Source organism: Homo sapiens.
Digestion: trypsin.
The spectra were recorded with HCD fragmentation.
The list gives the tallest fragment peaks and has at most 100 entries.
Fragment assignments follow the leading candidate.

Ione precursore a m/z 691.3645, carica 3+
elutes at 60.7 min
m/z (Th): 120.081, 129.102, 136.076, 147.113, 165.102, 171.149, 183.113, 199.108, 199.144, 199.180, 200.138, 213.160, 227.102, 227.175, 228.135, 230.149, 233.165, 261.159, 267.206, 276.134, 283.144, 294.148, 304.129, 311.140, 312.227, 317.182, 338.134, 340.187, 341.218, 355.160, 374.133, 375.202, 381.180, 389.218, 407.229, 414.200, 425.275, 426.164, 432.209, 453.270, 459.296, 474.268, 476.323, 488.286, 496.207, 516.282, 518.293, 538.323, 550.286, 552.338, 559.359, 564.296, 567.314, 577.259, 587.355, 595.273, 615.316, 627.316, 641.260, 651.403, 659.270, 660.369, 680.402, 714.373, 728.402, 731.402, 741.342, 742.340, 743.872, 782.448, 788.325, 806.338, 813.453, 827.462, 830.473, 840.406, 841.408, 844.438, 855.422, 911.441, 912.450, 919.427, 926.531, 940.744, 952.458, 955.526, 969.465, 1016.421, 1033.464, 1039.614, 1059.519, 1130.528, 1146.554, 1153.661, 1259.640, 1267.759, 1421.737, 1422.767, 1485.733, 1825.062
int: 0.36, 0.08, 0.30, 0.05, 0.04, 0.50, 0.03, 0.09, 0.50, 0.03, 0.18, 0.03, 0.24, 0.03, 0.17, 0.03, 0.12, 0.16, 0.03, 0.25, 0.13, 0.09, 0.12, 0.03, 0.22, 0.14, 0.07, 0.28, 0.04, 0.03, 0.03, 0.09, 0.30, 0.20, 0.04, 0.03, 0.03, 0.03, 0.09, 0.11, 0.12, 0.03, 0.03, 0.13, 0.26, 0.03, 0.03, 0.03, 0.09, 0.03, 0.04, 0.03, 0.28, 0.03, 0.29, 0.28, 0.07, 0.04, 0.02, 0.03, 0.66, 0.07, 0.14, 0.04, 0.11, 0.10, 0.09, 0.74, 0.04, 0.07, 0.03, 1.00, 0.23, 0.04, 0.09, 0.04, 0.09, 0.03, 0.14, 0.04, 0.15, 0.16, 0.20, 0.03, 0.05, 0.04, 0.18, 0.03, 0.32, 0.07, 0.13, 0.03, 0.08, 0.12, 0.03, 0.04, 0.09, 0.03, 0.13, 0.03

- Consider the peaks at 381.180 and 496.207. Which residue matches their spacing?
  The distance between the peaks is 115.027, which fits the residue mass of aspartate (D), 115.027.

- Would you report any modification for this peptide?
  Yes. To be listed: oxidation on M16.

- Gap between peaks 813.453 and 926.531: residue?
  With a residue mass of 113.084, leucine or isoleucine (L/I) matches the gap of 113.078.

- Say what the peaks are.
  147.113 y1+ +K | 294.148 y2+ +M[+15.9949] | 381.180 y3+ +S | 496.207 y4+ +D | 659.270 y5+ +Y | 806.338 y6+ +F | 919.427 y7+ +I | 1033.464 y8+ +N | 1146.554 y9+ +L | 1259.640 y10+ +L | 1485.733 y12+ +PE | 199.144 b2+ +VV | 312.227 b3+ +I | 459.296 b4+ +F | 587.355 b5+ +Q | 813.453 b7+ +PE | 926.531 b8+ +L | 1039.614 b9+ +L | 1153.661 b10+ +N | 129.102 y1-H2O+ | 230.149 y2-CH4SO+ | 317.182 y3-CH4SO+ | 432.209 y4-CH4SO+ | 595.273 y5-CH4SO+ | 641.260 y5-H2O+ | 742.340 y6-CH4SO+ | 788.325 y6-H2O+ | 855.422 y7-CH4SO+ | 969.465 y8-CH4SO+ | 1421.737 y12-CH4SO+ | 171.149 a2+ | 559.359 a5+ | 199.108 internal PE-CO | 199.180 internal LL-CO | 200.138 internal LN-CO | 213.160 internal VI | 227.102 internal PE | 227.175 internal LL | 228.135 internal LN | 233.165 internal IF-CO | 261.159 internal IF | 276.134 internal FQ | 283.144 internal FY-CO | 311.140 internal FY | 340.187 internal PEL | 341.218 internal LLN | 355.160 internal QPE | 375.202 internal NIF | 389.218 internal IFQ | 426.164 internal FYD | 453.270 internal PELL | 488.286 internal VIFQ | 567.314 internal PELLN | 680.402 internal PELLNI | 120.081 imm F | 136.076 imm Y

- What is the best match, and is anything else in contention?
  VVIFQPELLNIFYDSM[+15.9949]K (99%)